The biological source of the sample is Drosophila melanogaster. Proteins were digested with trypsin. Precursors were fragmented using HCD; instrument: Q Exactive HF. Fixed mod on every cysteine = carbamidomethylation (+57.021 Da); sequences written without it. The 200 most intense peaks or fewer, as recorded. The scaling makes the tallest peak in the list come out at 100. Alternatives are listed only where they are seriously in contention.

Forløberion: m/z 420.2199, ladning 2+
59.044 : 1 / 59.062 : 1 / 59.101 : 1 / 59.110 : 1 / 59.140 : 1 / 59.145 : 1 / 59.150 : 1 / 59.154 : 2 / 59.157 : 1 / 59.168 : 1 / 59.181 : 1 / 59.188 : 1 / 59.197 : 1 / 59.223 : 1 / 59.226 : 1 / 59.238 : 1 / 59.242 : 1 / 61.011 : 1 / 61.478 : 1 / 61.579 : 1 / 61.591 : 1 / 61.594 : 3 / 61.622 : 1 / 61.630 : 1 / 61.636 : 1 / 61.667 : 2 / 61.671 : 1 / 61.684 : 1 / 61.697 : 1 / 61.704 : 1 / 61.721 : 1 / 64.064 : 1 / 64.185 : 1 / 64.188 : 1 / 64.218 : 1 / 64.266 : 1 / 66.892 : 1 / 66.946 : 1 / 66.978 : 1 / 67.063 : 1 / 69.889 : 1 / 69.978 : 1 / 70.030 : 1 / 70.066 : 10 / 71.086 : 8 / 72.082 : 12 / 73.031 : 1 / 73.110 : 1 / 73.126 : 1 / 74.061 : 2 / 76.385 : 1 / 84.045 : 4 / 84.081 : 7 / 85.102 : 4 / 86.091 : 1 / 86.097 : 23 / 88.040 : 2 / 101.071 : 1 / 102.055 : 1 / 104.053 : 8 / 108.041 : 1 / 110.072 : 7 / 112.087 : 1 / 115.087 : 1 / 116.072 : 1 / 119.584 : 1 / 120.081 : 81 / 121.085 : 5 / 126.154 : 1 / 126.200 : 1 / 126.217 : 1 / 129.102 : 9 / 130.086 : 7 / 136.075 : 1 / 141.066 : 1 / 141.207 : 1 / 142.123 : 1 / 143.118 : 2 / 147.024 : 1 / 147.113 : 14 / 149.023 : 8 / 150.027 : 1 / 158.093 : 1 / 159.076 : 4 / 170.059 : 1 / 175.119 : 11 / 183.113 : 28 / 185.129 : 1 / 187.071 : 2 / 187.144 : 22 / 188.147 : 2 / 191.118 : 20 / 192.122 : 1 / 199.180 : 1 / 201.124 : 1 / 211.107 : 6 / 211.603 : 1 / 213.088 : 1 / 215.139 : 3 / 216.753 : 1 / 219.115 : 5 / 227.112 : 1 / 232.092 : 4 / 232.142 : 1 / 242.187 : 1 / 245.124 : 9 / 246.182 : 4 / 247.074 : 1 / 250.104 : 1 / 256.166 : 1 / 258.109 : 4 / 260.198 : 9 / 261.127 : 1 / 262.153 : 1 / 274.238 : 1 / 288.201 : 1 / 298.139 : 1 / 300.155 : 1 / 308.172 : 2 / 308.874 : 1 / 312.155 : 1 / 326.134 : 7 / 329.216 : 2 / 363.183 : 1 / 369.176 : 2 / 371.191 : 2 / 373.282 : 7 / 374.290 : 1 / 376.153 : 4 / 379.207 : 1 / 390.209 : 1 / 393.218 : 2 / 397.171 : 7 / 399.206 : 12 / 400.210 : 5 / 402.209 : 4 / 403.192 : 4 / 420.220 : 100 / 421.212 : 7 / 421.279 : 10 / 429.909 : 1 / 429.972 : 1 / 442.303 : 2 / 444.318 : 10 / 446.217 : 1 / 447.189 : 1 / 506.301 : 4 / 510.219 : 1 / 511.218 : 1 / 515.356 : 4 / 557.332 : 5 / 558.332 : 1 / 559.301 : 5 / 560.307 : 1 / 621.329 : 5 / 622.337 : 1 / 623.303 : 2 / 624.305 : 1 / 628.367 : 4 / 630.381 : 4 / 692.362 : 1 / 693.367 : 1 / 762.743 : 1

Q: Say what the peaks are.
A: 72.082 is V immonium, 84.081 is K-NH3 immonium, 86.097 is L/I immonium, 88.040 is D immonium, 104.053 is M immonium, 120.081 is F immonium, 121.085 is F immonium isotope, 129.102 is y1-H2O, 130.086 is y1-NH3, 147.113 is y1, 191.118 is a2, 192.122 is a2 isotope, 219.115 is b2, 246.182 is y2, 300.155 is internal-ADL, 376.153 is internal-DLM(+15.99), 393.218 is y3, 420.220 is precursor^2, 442.303 is y4-CH4SO, 447.189 is internal-ADLM(+15.99), 506.301 is y4, 557.332 is y5-CH4SO, 558.332 is y5-CH4SO isotope, 621.329 is y5, 622.337 is y5 isotope, 628.367 is y6-CH4SO, 692.362 is y6, 693.367 is y6 isotope

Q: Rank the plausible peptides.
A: FADLM(+15.99)VK 0.99

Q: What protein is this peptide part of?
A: Glycine--tRNA ligase (GlyRS, Q9VUK8), residues 230 to 236.